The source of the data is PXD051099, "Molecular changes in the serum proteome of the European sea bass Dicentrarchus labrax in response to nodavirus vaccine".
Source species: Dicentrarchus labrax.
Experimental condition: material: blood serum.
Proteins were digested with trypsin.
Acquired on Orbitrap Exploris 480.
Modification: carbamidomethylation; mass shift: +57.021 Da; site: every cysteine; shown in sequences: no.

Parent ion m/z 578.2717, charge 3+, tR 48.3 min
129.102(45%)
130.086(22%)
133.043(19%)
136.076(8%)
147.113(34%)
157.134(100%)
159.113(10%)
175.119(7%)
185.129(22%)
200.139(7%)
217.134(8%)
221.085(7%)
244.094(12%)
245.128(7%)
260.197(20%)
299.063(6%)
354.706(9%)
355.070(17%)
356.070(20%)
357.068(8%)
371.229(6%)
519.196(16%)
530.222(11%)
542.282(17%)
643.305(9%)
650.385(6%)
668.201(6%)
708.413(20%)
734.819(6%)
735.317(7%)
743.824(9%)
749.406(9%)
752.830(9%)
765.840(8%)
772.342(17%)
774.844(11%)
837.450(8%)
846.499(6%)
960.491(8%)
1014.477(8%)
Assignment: ALDQLDDTEYRELK plus an aluminium ion in place of three protons (+23.958 Da), site not determined - possible
Marked peaks:
129.102 y1-H2O
130.086 y1-NH3
136.076 imm(Y)
147.113 y1
157.134 a2
185.129 b2
244.094 int(DQ)
260.197 y2
354.706 y5 2+
371.229 y3-H2O
765.840 y12-H2O 2+
774.844 y12 2+
837.450 y6